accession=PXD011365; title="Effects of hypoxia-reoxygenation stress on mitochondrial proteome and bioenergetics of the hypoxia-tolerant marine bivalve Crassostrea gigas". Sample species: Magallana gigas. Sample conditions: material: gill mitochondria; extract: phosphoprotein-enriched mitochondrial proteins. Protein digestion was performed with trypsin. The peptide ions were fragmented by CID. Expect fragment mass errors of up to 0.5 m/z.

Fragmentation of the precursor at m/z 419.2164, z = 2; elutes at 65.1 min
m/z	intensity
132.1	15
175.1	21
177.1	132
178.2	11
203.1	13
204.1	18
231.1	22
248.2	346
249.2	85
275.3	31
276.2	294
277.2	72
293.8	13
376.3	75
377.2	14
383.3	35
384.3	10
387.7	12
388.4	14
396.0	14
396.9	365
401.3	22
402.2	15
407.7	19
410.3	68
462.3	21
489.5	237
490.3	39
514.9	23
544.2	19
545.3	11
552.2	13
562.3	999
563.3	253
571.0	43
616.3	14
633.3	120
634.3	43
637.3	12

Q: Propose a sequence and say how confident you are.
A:
- (cam)-FAWTAGK (0.85)
- other (0.15)

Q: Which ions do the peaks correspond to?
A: y5 562.3; a2 248.2; b2 276.2; a1 177.1; y6 633.3; y4 376.3; prec-H2O++ 410.3; b5 634.3; y3 275.3; b3 462.3; y4 iso1 377.2

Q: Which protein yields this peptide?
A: Calreticulin (CGI_10015917, K1Q4S7), residues 147 to 153 (other genes whose proteins hold it: 5).

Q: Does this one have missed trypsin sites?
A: None present.